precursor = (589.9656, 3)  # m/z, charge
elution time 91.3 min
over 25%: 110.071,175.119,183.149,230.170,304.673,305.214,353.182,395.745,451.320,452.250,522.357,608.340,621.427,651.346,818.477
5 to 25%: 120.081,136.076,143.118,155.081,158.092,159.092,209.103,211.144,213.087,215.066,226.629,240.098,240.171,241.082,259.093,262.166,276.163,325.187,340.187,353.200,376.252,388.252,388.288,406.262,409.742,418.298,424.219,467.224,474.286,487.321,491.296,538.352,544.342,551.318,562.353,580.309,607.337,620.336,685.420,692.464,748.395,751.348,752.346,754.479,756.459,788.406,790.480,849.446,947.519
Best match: [+304.2071]-WEQTMHAIYER (0.99)
Elemental formula: C73[13C]7H119N19[15N]2O22S | Theoretical neutral mass: 1766.8735 Da | Share of listed intensity explained: 22% | Bond coverage: 9 of 10 | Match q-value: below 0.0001 | Species: Homo sapiens | Order not fixed by the main ion series: Y9-E10
Matched peaks: 110.071 immonium H; 136.076 immonium Y; 158.092 y1-NH3; 159.092 immonium W; 175.119 y1; 305.214 tag ion; 467.224 y3; 491.296 b1; 580.309 y4; 620.336 b2; 651.346 y5; 748.395 b3; 788.406 y6; 849.446 b4

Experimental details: The material is from Homo sapiens. Digestion protease: trypsin. The instrument in this experiment was Orbitrap Exploris 480; ions were fragmented by HCD.